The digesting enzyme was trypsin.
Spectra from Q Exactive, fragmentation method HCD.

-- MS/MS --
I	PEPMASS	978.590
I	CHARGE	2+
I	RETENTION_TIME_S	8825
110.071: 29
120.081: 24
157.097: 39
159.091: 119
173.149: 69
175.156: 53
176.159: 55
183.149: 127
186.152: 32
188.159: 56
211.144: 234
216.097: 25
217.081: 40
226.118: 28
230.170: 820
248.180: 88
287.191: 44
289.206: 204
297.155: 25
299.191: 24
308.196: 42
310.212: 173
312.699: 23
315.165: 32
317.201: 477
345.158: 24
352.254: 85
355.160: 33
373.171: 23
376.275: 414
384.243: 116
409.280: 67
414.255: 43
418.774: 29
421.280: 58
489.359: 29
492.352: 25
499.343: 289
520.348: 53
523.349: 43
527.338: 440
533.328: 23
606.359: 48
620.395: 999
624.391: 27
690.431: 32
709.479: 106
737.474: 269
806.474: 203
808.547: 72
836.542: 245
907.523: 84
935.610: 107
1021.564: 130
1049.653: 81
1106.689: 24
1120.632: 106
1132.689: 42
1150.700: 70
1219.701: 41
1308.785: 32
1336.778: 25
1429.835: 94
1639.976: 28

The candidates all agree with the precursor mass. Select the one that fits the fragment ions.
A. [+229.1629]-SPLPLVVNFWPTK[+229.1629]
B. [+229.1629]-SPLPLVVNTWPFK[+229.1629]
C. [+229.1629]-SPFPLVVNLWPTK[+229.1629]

[+229.1629]-SPLPLVVNTWPFK[+229.1629], option B. Matched ions (b and y): 15 for A, 19 for B and 4 for C.

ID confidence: near certain, 99%
Peak assignments: 120.08 = F immonium | 159.09 = W immonium | 183.15 = internal PL-CO | 211.14 = internal PL | 216.10 = internal NT | 230.17 = whole tag | 289.21 = a1 | 297.16 = internal VNT-H2O | 308.20 = internal PLP | 310.21 = internal PLV | 315.17 = internal VNT | 317.20 = b1 | 376.28 = y1 | 409.28 = internal PLVV | 414.26 = b2 | 421.28 = internal PLPL | 499.34 = a3 | 520.35 = internal PLPLV | 527.34 = b3 | 620.40 = y3 | 624.39 = b4 | 709.48 = a5 | 737.47 = b5 | 806.47 = y4 | 808.55 = a6 | 836.54 = b6 | 907.52 = y5 | 935.61 = b7 | 1021.56 = y6 | 1049.65 = b8 | 1120.63 = y7 | 1132.69 = b9-H2O | 1150.70 = b9 | 1219.70 = y8 | 1308.79 = a10 | 1336.78 = b10 | 1429.84 = y10 | 1639.98 = y12